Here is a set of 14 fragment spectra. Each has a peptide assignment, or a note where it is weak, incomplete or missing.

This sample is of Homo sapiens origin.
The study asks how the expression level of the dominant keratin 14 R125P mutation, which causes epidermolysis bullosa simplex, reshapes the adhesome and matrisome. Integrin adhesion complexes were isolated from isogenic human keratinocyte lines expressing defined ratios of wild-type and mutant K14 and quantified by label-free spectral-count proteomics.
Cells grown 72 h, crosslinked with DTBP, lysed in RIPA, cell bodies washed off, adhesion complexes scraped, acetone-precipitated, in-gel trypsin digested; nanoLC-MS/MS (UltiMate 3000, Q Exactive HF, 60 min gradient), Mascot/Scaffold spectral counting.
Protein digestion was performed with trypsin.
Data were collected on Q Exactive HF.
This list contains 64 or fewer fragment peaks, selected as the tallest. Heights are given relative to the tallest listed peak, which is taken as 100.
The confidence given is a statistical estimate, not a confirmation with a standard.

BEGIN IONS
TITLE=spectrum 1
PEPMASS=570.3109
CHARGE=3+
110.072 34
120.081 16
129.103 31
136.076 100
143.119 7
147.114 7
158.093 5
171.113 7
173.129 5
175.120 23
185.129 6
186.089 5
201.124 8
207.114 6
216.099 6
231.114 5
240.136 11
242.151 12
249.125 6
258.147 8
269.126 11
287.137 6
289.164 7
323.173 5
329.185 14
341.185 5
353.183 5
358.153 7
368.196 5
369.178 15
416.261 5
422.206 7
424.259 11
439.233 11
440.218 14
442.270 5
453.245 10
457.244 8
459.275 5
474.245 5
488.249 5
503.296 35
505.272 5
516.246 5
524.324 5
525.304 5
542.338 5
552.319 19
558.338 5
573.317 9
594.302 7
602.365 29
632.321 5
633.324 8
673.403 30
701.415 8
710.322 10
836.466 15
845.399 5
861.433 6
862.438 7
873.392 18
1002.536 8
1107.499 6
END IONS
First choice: HTLNQIDSVKVW[Oxidation]PR [0.30] or HTLNQIDSVKVWP[Oxidation]R [0.05]
Identified fragments (top candidate):
mz,ion
175.120,y1 +R
474.245,y3 +W[Oxidation]P
573.317,y4 +V
701.415,y5 +K
1002.536,y8 +DSV
453.245,y11^3+ +NQI
594.302,b5
158.093,y1-17
110.072,imm H

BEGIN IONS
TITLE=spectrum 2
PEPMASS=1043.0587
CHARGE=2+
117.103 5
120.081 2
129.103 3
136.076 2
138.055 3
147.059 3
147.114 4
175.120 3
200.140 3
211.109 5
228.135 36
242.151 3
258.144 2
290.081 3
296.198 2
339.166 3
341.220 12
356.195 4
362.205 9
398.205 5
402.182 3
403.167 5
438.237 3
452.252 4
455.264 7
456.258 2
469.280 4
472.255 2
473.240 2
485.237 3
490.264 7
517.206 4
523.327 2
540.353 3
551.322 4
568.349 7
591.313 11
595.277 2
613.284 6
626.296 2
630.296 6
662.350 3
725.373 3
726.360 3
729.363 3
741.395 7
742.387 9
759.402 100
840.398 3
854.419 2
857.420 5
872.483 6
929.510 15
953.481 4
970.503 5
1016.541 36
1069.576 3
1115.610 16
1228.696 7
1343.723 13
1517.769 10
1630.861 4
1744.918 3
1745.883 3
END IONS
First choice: no confident match

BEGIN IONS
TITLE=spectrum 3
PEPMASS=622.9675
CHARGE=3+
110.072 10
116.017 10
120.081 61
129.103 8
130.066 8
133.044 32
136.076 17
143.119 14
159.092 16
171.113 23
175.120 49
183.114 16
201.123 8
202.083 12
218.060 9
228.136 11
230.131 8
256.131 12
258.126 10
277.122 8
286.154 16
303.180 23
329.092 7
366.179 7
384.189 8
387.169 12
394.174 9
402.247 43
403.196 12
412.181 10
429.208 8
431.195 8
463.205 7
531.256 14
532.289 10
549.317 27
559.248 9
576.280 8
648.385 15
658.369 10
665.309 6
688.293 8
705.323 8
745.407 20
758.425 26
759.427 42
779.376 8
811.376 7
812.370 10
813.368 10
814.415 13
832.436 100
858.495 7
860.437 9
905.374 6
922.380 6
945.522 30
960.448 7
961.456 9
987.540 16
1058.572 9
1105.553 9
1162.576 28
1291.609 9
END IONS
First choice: LGGSNFEGC[Carbamidomethyl]ISN[Ammonia-loss]VFVQR [0.75]
Identified fragments:
mz,ion
175.120,y1 +R
303.180,y2 +Q
402.247,y3 +V
549.317,y4 +F
648.385,y5 +V
745.407,y6 +N[Ammonia-loss]
832.436,y7 +S
945.522,y8 +I
1105.553,y9 +C[Carbamidomethyl]
1162.576,y10 +G
1291.609,y11 +E
171.113,b2 +LG
228.136,b3 +G
429.208,b5 +SN
576.280,b6 +F
705.323,b7 +E
922.380,b9 +GC[Carbamidomethyl]
286.154,y2-17
532.289,y4-17
814.415,y7-18
811.376,y14-18^2+
412.181,b5-17
559.248,b6-17
688.293,b7-17
143.119,a2
183.114,internal IS-18
201.123,internal IS
202.083,internal SN
218.060,internal GC[Carbamidomethyl]
431.195,internal SN[Ammonia-loss]VF
120.081,imm F
133.044,imm C(cam)

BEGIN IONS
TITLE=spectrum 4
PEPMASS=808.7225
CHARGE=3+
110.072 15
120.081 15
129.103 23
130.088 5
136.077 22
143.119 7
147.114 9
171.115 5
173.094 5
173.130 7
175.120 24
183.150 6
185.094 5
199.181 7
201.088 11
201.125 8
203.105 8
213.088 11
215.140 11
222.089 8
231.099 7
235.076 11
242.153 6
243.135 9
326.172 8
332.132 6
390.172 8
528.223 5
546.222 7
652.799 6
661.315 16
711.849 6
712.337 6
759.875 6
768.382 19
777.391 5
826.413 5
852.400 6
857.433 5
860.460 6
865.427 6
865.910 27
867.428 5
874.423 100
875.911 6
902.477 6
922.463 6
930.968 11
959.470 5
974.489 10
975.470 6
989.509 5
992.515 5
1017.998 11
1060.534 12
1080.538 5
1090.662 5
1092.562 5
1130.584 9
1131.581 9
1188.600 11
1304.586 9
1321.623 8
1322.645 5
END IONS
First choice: LEM[Oxidation]SSLPDLTPTFNKLC[Carbamidomethyl]GNS[Formyl]R [0.60] or LEM[Oxidation]SSLPDLTPT[Formyl]FNKLC[Carbamidomethyl]GNSR [0.20]
Identified fragments (top candidate):
mz,ion
175.120,y1 +R
1321.623,y11
661.315,y11^2+
711.849,y12^2+ +T
768.382,y13^2+ +L
874.423,y15^2+ +PD
930.968,y16^2+ +L
974.489,y17^2+ +S
1017.998,y18^2+ +S
243.135,b2 +LE
390.172,b3 +M[Oxidation]
902.477,b16^2+
1304.586,y11-17
652.799,y11-17^2+
759.875,y13-17^2+
865.427,y15-18^2+
865.910,y15-17^2+
922.463,y16-17^2+
326.172,b3-64
546.222,b5-18
215.140,a2
173.130,internal SL-28
185.094,internal PD-28
201.125,internal SL
213.088,internal PD
235.076,internal M[Oxidation]S
120.081,imm F

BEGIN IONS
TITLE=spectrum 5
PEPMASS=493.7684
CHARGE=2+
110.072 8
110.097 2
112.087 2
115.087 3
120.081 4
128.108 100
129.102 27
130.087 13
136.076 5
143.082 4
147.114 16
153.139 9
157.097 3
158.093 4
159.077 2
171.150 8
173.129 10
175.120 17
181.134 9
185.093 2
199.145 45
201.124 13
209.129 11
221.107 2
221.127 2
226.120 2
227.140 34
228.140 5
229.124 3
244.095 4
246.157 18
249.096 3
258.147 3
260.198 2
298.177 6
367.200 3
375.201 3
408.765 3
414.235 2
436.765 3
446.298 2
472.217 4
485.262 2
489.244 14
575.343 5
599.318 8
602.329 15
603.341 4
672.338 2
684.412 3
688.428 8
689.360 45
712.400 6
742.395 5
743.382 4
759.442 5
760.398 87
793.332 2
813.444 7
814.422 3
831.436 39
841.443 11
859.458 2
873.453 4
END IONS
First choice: [Acetyl]-LAASLNEAR [0.80]
Identified fragments:
mz,ion
175.120,y1 +R
246.157,y2 +A
375.201,y3 +E
489.244,y4 +N
602.329,y5 +L
689.360,y6 +S
760.398,y7 +A
831.436,y8 +A
227.140,b2 +[Acetyl]-LA
298.177,b3 +A
158.093,y1-17
472.217,y4-17
672.338,y6-17
742.395,y7-18
209.129,b2-18
367.200,b4-18
128.108,a1
199.145,a2
115.087,internal AA-28
143.082,internal AA
159.077,internal AS
173.129,internal SL-28
201.124,internal SL
244.095,internal NE
112.087,imm R-17

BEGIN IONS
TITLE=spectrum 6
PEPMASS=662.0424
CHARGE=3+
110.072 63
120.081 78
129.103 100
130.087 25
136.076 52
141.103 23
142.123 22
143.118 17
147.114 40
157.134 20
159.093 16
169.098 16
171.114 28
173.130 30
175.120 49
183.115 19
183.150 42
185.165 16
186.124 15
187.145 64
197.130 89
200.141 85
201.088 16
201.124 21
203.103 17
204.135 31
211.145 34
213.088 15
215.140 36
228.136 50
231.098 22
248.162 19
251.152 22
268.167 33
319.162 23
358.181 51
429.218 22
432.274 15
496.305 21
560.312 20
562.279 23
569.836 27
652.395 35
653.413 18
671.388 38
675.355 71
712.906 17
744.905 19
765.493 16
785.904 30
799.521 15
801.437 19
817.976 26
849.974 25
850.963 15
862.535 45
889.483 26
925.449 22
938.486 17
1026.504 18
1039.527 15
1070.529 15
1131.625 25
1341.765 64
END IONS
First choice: ITAPLM[Oxidation]PLGK[Carbamidomethyl]TLPC[Carbamidomethyl]GLTK [0.70]
Identified fragments:
mz,ion
147.114,y1 +K
248.162,y2 +T
675.355,y6
889.483,y8 +TL
1131.625,y10 +GK[Carbamidomethyl]
1341.765,y12 +PL
671.388,y12^2+
744.905,y13^2+ +M[Oxidation]
801.437,y14^2+ +L
849.974,y15^2+ +P
215.140,b2 +IT
129.103,y1-18
130.087,y1-17
201.124,y4-17^2+
712.906,y13-64^2+
817.976,y15-64^2+
197.130,b2-18
268.167,b3-18
187.145,a2
358.181,internal PLM[Oxidation]
429.218,internal APLM[Oxidation]

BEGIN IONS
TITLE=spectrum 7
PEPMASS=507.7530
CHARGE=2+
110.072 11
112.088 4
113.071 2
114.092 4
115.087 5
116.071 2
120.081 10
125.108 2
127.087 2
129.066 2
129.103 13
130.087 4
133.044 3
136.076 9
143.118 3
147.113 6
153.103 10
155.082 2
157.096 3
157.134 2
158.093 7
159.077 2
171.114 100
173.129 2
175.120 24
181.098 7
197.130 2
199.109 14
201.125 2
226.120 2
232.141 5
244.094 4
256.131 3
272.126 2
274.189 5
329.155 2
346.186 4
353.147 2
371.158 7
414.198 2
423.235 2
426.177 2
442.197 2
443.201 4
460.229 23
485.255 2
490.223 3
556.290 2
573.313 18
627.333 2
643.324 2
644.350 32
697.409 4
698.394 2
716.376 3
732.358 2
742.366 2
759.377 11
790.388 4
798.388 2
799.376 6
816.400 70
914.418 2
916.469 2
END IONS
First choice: [Acetyl]-GVGDAINNGR [0.65]
Identified fragments:
mz,ion
175.120,y1 +R
232.141,y2 +G
346.186,y3 +N
460.229,y4 +N
573.313,y5 +I
644.350,y6 +A
759.377,y7 +D
816.400,y8 +G
199.109,b2 +[Acetyl]-GV
256.131,b3 +G
371.158,b4 +D
442.197,b5 +A
158.093,y1-17
329.155,y3-17
443.201,y4-17
556.290,y5-17
798.388,y8-18
799.376,y8-17
181.098,b2-18
353.147,b4-18
171.114,a2
414.198,a5
244.094,internal GDA
272.126,internal VGD
112.088,imm R-17

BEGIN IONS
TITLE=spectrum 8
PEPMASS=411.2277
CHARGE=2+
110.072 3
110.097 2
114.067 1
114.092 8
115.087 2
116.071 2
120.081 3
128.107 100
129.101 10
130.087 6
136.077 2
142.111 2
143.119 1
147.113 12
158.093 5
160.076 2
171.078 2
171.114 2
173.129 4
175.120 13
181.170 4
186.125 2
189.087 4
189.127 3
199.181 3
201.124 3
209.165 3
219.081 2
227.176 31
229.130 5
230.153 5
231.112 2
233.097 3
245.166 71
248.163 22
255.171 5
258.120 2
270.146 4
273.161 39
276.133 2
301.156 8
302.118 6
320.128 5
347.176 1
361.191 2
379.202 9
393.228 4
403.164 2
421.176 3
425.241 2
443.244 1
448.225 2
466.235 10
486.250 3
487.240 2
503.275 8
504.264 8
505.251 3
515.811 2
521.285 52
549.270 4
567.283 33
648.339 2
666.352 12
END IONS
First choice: [Acetyl]-LVTSMTK [0.90]
PTMs: acetylation on the N-terminus
Formula: C35H64N8O12S
Precursor error: +5.4 ppm
Stretches of unproven order: none
Identified fragments:
mz,ion
147.113,y1 +K
248.163,y2 +T
379.202,y3 +M
466.235,y4 +S
567.283,y5 +T
666.352,y6 +V
255.171,b2 +[Acetyl]-LV
129.101,y1-18
130.087,y1-17
230.153,y2-18
361.191,y3-18
448.225,y4-18
549.270,y5-18
648.339,y6-18
425.241,b4-18
128.107,a1
227.176,a2
171.078,internal TS-18
173.129,internal VT-28
189.087,internal TS
201.124,internal VT
219.081,internal SM
233.097,internal MT
302.118,internal TSM-18
320.128,internal TSM
421.176,internal TSMT

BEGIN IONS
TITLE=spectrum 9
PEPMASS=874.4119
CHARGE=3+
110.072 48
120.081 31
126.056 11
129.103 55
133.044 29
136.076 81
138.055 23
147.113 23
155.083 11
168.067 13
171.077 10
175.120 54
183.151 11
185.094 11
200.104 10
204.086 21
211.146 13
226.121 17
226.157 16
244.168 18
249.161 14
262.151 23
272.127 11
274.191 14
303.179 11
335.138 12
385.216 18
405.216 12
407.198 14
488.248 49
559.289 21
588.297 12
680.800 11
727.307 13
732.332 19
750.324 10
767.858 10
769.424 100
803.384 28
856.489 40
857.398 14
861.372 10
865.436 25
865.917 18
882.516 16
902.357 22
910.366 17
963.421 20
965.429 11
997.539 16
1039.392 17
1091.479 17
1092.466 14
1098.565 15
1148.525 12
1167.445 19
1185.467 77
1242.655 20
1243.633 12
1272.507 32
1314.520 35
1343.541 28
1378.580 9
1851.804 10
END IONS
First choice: RLSAC[Carbamidomethyl]GSAC[Carbamidomethyl]QGTEGSTDLPLAPESR selected as M+1 [0.99]
PTMs: carbamidomethylation on C5 and carbamidomethylation on C9
Formula: C104H174N34O41S2
Stretches of unproven order: R1-C5, G6-A8, G11-E13, G14-S15, P19-L20, P22-E23
Identified fragments:
mz,ion
175.120,y1 +R
262.151,y2 +S
488.248,y4 +PE
559.289,y5 +A
769.424,y7 +PL
385.216,y7^2+
882.516,y8 +L
997.539,y9 +D
1098.565,y10 +T
1242.655,y12 +GS
588.297,b5
803.384,b8 +GSA
963.421,b9 +C[Carbamidomethyl]
1091.479,b10 +Q
1378.580,b13 +GTE
1851.804,b18
680.800,b13-18^2+
133.044,imm C(cam)

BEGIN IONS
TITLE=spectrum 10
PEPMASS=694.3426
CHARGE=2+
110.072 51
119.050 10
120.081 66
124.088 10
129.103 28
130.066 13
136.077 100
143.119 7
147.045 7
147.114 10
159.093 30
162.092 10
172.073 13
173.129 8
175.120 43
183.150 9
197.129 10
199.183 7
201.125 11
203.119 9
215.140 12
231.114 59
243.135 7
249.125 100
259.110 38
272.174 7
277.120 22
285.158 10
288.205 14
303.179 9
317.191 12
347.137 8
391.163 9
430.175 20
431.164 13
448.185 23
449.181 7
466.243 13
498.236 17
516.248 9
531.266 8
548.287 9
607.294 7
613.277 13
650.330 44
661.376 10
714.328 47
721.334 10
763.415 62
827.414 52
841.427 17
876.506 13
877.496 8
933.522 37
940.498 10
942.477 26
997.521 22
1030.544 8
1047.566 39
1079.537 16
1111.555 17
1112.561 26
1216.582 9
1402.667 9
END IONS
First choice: [Acetyl]-SFNGLLTM[Oxidation]YQR [0.80]
Identified fragments:
mz,ion
175.120,y1 +R
303.179,y2 +Q
466.243,y3 +Y
613.277,y4 +M[Oxidation]
714.328,y5 +T
827.414,y6 +L
940.498,y7 +L
997.521,y8 +G
1111.555,y9 +N
277.120,b2 +[Acetyl]-SF
391.163,b3 +N
448.185,b4 +G
650.330,y5-64
763.415,y6-64
933.522,y8-64
1047.566,y9-64
259.110,b2-18
430.175,b4-18
249.125,a2
172.073,internal NG
197.129,internal LT-18
215.140,internal LT
285.158,internal NGL
120.081,imm F
136.077,imm Y

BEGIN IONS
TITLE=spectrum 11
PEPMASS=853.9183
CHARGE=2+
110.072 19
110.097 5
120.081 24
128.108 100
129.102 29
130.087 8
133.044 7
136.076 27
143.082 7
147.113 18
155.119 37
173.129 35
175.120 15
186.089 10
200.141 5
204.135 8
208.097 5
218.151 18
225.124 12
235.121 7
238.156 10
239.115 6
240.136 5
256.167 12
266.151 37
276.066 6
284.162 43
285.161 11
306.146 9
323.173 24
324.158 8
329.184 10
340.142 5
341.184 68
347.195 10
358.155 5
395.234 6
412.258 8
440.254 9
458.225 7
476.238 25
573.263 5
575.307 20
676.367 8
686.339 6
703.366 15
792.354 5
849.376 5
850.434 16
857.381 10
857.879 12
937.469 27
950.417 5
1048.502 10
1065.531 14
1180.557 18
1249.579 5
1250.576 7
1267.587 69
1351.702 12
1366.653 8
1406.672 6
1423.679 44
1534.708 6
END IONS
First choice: [Acetyl]-LQGVSDQSFQVEEAK [0.80]
Identified fragments:
mz,ion
147.113,y1 +K
218.151,y2 +A
347.195,y3 +E
476.238,y4 +E
575.307,y5 +V
703.366,y6 +Q
850.434,y7 +F
937.469,y8 +S
1065.531,y9 +Q
1180.557,y10 +D
1267.587,y11 +S
1366.653,y12 +V
1423.679,y13 +G
284.162,b2 +[Acetyl]-LQ
341.184,b3 +G
440.254,b4 +V
129.102,y1-18
130.087,y1-17
200.141,y2-18
329.184,y3-18
458.225,y4-18
686.339,y6-17
1048.502,y9-17
1249.579,y11-18
1534.708,y14-17
266.151,b2-18
323.173,b3-18
324.158,b3-17
128.108,a1
256.167,a2
412.258,a4
186.089,internal QG
120.081,imm F
1250.576,y11-18 13C

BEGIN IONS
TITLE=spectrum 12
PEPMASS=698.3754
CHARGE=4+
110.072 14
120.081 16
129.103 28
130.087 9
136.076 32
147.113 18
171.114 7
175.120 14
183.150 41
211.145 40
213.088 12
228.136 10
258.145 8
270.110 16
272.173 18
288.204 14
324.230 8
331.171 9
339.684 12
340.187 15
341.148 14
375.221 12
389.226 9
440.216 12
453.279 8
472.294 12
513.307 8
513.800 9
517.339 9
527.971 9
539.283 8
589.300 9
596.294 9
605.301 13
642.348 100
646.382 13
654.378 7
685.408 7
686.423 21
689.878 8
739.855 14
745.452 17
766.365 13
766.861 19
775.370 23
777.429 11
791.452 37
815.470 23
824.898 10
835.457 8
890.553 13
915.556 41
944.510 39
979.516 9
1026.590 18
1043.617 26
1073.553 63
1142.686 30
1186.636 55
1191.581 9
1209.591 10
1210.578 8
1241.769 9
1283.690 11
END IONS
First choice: [Acetyl]-KALHEGVGSGSGSPDGAVVQGLVEKLEK [0.80]
Identified fragments:
mz,ion
147.113,y1 +K
517.339,y4 +KLE
646.382,y5 +E
745.452,y6 +V
915.556,y8 +GL
1043.617,y9 +Q
1142.686,y10 +V
1241.769,y11 +V
685.408,y13^2+ +GA
791.452,y15^2+ +PD
527.971,y15^3+
171.114,b1 +[Acetyl]-K
339.684,b6^2+
777.429,b7 +V
1209.591,b13
605.301,b13^2+
739.855,b16^2+ +PDG
775.370,b17^2+ +A
824.898,b18^2+ +V
129.103,y1-18
130.087,y1-17
258.145,y2-18
1026.590,y9-17
513.307,y9-18^2+
513.800,y9-17^2+
331.171,b6-17^2+
1191.581,b13-18
596.294,b13-18^2+
766.365,b17-18^2+
766.861,b17-17^2+
228.136,internal GAV
270.110,internal PDG
341.148,internal PDGA
440.216,internal PDGAV
539.283,internal PDGAVV
110.072,imm H

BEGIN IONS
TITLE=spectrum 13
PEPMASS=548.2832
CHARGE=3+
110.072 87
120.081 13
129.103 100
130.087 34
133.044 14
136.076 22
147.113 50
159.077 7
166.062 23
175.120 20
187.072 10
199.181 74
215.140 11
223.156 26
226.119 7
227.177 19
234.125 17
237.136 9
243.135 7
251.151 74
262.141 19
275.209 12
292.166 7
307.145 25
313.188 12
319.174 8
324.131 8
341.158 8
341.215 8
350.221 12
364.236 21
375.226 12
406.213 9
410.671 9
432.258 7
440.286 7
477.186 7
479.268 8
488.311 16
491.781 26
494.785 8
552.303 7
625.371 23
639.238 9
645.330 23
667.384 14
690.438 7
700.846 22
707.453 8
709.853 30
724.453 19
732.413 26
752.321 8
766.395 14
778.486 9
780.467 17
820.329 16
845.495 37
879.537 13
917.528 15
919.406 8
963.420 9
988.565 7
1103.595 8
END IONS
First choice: ADHH[Oxidation]ATNGVVHLIDK [0.70]
Identified fragments:
mz,ion
147.113,y1 +K
262.141,y2 +D
375.226,y3 +I
488.311,y4 +L
625.371,y5 +H
313.188,y5^2+
187.072,b2 +AD
324.131,b3 +H
477.186,b4 +H[Oxidation]
820.329,b8
410.671,b8^2+
919.406,b9 +V
129.103,y1-18
130.087,y1-17
432.258,y8-17^2+
159.077,a2
350.221,internal VHL
364.236,internal HLI
110.072,imm H

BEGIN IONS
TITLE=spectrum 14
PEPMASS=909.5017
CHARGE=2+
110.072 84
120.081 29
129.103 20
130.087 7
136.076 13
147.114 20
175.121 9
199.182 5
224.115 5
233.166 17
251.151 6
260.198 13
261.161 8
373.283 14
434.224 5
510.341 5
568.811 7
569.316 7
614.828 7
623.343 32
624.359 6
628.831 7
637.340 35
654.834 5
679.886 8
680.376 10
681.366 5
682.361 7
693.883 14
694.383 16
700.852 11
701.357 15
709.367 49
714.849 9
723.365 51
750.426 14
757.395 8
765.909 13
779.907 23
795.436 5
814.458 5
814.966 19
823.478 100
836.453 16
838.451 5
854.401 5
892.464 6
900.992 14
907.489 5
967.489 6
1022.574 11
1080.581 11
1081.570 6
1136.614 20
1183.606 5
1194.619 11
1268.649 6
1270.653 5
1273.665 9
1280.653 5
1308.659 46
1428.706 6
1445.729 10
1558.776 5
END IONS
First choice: GDPEALRDLLNNHILK [0.99]
PTMs: none
Formula: C79H132N24O25
Precursor error: +5.1 ppm
Specificity: one end was not made by the enzyme
Stretches of unproven order: G1-D2, P3-D8
Identified fragments:
mz,ion
147.114,y1 +K
260.198,y2 +L
373.283,y3 +I
510.341,y4 +H
823.478,y14^2+
854.401,b8
967.489,b9 +L
1080.581,b10 +L
1194.619,b11 +N
1308.659,b12 +N
654.834,b12^2+
1445.729,b13 +H
723.365,b13^2+
779.907,b14^2+ +I
836.453,b15^2+ +L
129.103,y1-18
130.087,y1-17
814.966,y14-17^2+
1428.706,b13-17
714.849,b13-17^2+
900.992,prec-17^2+
251.151,internal HI
110.072,imm H